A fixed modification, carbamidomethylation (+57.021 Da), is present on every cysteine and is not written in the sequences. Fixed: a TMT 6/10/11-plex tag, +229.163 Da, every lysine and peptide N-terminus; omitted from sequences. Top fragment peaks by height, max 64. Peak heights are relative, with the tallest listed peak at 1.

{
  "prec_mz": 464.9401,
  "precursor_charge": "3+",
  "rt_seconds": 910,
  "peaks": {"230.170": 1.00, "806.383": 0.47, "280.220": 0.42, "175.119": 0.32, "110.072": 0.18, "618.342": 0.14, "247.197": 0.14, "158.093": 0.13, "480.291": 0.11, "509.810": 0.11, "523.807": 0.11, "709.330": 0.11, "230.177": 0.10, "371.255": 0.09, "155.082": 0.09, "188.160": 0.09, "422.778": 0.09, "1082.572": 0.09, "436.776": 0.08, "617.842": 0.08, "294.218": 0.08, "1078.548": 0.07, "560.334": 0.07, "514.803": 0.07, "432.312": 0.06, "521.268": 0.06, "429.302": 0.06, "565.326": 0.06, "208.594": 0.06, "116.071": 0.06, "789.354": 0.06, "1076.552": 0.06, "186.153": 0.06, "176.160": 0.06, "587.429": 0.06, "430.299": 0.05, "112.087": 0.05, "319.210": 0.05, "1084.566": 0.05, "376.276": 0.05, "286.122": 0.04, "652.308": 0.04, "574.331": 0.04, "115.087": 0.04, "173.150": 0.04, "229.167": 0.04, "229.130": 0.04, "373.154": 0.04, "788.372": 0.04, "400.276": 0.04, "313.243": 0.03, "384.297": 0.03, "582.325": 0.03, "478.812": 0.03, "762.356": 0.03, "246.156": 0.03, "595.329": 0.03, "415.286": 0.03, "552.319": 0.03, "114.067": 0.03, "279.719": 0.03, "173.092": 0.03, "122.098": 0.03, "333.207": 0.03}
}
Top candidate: KPGMSSTAR - confident
Formula: C53[13C]8H107N15[15N]2O17S; Calculated mass: 1391.7961 Da; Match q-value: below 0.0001; Observed mass: 1391.798 Da
Matched peaks: 230.170 intact tag, 806.383 y8, 175.119 y1, 158.093 y1-NH3, 480.291 b5²⁺, 523.807 b6²⁺, 709.330 y7, 371.255 b3²⁺, 436.776 b4²⁺, 294.218 b1²⁺, 514.803 b6-H2O²⁺, 521.268 y5, 565.326 b7-H2O²⁺, 789.354 y8-NH3, 587.429 b1, 112.087 R-NH3 immonium, 286.122 int(PGM), 652.308 y6, 574.331 b7²⁺, 229.130 y2-NH3, 373.154 int(PGMS), 788.372 y8-H2O, 246.156 y2

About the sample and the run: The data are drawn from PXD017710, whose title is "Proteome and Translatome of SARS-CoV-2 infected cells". The sample derives from Homo sapiens. Experimental condition: run type: fraction series; material: cells; fraction: 7. Peptides were produced with trypsin as the protease. Spectra were recorded on Q Exactive HF using HCD fragmentation.